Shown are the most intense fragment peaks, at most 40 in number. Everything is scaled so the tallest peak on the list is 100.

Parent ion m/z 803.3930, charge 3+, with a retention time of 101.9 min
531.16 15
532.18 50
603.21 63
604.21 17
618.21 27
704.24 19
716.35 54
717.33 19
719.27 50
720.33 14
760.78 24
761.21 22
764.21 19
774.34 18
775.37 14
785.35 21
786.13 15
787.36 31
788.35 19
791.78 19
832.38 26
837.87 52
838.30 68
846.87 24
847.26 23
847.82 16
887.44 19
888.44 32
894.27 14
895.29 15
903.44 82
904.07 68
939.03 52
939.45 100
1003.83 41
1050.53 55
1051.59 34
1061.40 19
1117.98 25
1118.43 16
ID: HGGPQGVMPAADMSALTALAEDLR
Reliability: 99%
Also possible: nothing close
Formula: C101H166N30O34S2 | Theoretical neutral mass: 2407.1624 Da | Precursor error: -2.2 ppm | Share of listed intensity explained: 55% | Cleavages seen: 12 of 23 | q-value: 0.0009
Fragment ions:
531.16 15 n/a
532.18 50 y4
603.21 63 y5
604.21 17 y5 M+1
618.21 27 n/a
704.24 19 b15^2
716.35 54 y6
717.33 19 y6 M+1
719.27 50 n/a
720.33 14 n/a
760.78 24 b16^2
761.21 22 n/a
764.21 19 b8
774.34 18 y15^2
775.37 14 n/a
785.35 21 n/a
786.13 15 n/a
787.36 31 y7
788.35 19 y7 M+1
791.78 19 n/a
832.38 26 n/a
837.87 52 b18-H2O^2
838.30 68 n/a
846.87 24 b18^2
847.26 23 n/a
847.82 16 n/a
887.44 19 n/a
888.44 32 y8
894.27 14 n/a
895.29 15 n/a
903.44 82 b19^2
904.07 68 n/a
939.03 52 n/a
939.45 100 b20^2
1003.83 41 b21^2
1050.53 55 n/a
1051.59 34 n/a
1061.40 19 b22^2
1117.98 25 b23^2
1118.43 16 b12

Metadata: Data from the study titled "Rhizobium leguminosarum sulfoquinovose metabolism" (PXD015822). Material from Rhizobium cf. leguminosarum was analysed. The peptides result from digestion with trypsin. Tandem mass spectra were obtained on LTQ Orbitrap Elite by means of CID fragmentation. Fragment masses are of low resolution, good to about 0.5 m/z.